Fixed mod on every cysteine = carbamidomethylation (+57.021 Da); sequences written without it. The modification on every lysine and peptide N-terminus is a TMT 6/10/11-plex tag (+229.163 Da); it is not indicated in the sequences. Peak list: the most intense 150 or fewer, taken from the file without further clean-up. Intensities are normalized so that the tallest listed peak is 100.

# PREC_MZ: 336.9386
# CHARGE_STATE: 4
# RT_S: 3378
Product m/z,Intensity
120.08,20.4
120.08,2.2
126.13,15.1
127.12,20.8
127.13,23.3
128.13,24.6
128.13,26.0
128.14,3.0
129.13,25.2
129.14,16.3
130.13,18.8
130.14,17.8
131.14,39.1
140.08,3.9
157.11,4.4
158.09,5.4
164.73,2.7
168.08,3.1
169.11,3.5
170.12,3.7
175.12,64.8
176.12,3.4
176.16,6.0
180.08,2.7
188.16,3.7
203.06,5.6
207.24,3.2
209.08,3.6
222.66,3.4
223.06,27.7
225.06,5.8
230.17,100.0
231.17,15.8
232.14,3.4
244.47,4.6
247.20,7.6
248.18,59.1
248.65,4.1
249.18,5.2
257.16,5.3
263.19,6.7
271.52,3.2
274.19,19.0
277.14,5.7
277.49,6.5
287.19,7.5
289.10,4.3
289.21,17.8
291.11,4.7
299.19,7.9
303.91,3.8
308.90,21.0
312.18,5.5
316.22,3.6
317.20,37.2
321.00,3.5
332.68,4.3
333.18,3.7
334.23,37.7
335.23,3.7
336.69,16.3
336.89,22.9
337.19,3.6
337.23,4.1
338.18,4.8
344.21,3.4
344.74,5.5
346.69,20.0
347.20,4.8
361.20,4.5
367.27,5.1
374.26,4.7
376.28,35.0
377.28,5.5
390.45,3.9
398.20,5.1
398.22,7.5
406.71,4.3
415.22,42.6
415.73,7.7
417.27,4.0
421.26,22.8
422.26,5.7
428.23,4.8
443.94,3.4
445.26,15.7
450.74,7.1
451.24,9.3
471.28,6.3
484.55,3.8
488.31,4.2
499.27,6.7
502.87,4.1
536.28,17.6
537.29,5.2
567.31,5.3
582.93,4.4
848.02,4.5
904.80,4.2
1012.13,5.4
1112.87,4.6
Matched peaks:
* 175.12 = y1 +R
* 274.19 = y2 +V
* 421.26 = y3 +F
* 536.28 = y4 +D
* 346.69 = y5^2 +R
* 415.22 = y6^2 +H
* 450.74 = y7^2 +A
* 317.20 = b1 +S
* 445.26 = b2 +Q
* 157.11 = y1-18
* 158.09 = y1-17
* 257.16 = y2-17
* 406.71 = y6-17^2
* 428.23 = b2-17
* 499.27 = b3-17
* 289.21 = a1
* 417.27 = a2
* 488.31 = a3
* 332.68 = prec-17^4
* 120.08 = Imm-F
* 230.17 = tag ion
* 126.13 = tag reporter
* 127.12 = tag reporter
* 127.13 = tag reporter
* 128.13 = tag reporter
* 128.13 = tag reporter
* 128.14 = tag reporter
* 129.13 = tag reporter
* 129.14 = tag reporter
* 130.13 = tag reporter
* 130.14 = tag reporter
* 131.14 = tag reporter
* 176.12 = y1 iso1
* 231.17 = tag ion iso1
* 347.20 = y5^2 iso1
* 415.73 = y6^2 iso1
* 422.26 = y3 iso1
* 537.29 = y4 iso1
Candidate: SQAHRDFVR
Confidence: 99%
Close rivals: n/a
Mods: only the fixed ones | Chemical formula: C55[13C]4H94N19[15N]O16 | Precursor error: -0.6 ppm | Intensity explained: 59% | Protein match: Methylosome protein WDR77 (WDR77, Q9BQA1) | Residues: 293-301 | Species: Homo sapiens | Order taken from the database: none

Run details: Material from Homo sapiens was analysed. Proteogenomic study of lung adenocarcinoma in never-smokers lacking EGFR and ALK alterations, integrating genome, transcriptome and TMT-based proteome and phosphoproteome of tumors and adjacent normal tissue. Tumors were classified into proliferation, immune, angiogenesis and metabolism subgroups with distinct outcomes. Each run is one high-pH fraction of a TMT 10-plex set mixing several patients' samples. Conditions of this sample: material: lung tissue; clinical group: never-smoker lung adenocarcinoma without EGFR or ALK alteration; extract: tryptic peptides, high-pH reversed-phase fraction, global proteome; fraction: 4. Cleaved with trypsin. MS instrument: Q Exactive | fragmentation: HCD.